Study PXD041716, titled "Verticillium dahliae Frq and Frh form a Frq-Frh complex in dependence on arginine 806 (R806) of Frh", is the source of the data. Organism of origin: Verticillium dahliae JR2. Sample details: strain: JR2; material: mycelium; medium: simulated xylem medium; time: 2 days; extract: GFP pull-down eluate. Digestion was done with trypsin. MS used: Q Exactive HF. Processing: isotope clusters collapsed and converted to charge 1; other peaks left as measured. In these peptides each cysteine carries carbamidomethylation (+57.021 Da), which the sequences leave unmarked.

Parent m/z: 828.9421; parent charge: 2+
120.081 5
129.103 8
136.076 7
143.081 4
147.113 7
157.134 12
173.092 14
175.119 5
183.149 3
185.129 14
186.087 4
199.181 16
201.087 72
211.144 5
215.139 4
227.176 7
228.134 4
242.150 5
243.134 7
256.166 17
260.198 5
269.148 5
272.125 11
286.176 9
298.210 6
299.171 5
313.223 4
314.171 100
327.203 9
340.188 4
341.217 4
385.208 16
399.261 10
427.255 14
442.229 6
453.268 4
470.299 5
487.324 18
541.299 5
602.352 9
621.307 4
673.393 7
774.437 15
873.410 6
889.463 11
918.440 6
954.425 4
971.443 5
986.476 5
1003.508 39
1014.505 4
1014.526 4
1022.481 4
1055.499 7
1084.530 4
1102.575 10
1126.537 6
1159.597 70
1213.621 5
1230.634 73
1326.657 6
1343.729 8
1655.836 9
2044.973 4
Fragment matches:
ion	m/z
y1 +K	147.11
y2 +L	260.20
y4 +NL	487.32
y5 +D	602.35
y6 +A	673.39
y7 +T	774.44
y8 +D	889.46
y9 +N	1003.51
y10 +V	1102.58
y11 +G	1159.60
y12 +A	1230.63
y13 +I	1343.73
b2 +AE	201.09
b3 +L	314.17
b4 +I	427.26
y1-H2O	129.10
y4-NH3	470.30
y9-NH3	986.48
a2	173.09
a3	286.18
a4	399.26
internal IA-CO	157.13
internal IA	185.13
internal LI-CO	199.18
internal EL-CO	215.14
internal LI	227.18
internal NL	228.13
internal IAG	242.15
internal EL	243.13
internal NLL	341.22
First choice: AELIAGVNDTADNLLK 99%
Modifications: none
Chemical formula: C71H121N19O26
Precursor mass error: -2.0 ppm
Bond coverage: 13 of 15
Neutral mass: 1655.870 Da